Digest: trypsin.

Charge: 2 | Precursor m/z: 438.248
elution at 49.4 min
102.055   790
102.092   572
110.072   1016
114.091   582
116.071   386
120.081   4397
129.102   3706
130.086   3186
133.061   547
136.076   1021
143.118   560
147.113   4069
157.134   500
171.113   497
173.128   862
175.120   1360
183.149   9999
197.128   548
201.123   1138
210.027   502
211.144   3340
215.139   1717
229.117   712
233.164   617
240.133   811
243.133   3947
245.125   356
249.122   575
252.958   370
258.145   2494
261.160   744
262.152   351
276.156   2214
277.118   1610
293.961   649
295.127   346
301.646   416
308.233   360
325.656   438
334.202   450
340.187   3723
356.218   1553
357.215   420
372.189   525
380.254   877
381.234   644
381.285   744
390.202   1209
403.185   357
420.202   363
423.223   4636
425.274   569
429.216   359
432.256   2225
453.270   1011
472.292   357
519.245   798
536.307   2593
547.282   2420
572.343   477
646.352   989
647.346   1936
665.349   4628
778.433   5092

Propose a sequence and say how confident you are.
PLELFEK
P(correct): 0.99

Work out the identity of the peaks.
imm(E) 102.055, imm(F) 120.081, y1-H2O 129.102, y1-NH3 130.086, y1 147.113, a2 183.149, b2 211.144, int LE-CO 215.139, int LF-CO 233.164, int LE 243.133, int FE-CO 249.122, y2-H2O 258.145, int LF 261.160, y2 276.156, int FE 277.118, b3 340.187, int LEL 356.218, int ELF-H2O 372.189, int ELF 390.202, y3 423.223, a4 425.274, b4 453.270, int ELFE 519.245, y4 536.307, y5 665.349, y6 778.433

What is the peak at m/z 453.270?
m/z 453.270: b4, the first 4 residues (PLEL), charge 1+.

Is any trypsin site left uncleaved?
None.

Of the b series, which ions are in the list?
b2, b3 and b4.